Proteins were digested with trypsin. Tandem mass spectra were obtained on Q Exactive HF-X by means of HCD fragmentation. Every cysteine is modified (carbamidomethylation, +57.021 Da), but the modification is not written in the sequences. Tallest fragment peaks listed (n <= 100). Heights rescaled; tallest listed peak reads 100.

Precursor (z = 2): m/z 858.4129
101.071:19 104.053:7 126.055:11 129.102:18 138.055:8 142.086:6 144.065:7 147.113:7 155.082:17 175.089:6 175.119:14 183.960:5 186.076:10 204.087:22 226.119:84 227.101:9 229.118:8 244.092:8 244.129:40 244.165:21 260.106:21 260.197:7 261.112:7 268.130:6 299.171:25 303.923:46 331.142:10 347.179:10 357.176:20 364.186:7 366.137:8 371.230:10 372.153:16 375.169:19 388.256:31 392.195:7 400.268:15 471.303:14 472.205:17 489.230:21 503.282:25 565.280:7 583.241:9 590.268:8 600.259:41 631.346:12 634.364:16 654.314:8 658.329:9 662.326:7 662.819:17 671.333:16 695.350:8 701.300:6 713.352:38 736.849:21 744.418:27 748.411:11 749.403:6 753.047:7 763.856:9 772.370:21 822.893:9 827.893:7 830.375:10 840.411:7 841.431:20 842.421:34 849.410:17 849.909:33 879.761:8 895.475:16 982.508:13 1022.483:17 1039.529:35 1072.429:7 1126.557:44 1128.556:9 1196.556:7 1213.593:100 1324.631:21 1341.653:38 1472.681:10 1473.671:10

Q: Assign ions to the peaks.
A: 101.071 = imm. Q; 104.053 = imm. M; 129.102 = y1-H2O; 147.113 = y1; 155.082 = b2-H2O; 226.119 = b3-H2O; 244.129 = b3; 244.165 = y2; 260.106 = int. MQ; 331.142 = int. AMQ; 375.169 = b4; 400.268 = y3; 471.303 = y4; 634.364 = y5; 662.326 = y12-H2O++; 662.819 = y12-NH3++; 671.333 = y12++; 736.849 = y13++; 748.411 = y6; 763.856 = y14-NH3++; 772.370 = y14++; 822.893 = y15++; 849.410 = prec-H2O++; 849.909 = prec-H2O++ isotope; 895.475 = y7; 982.508 = y8; 1039.529 = y9; 1126.557 = y10; 1213.593 = y11; 1324.631 = y12-NH3; 1341.653 = y12

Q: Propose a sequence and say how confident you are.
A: ATAMQSSGSFNYARPK, probability 0.99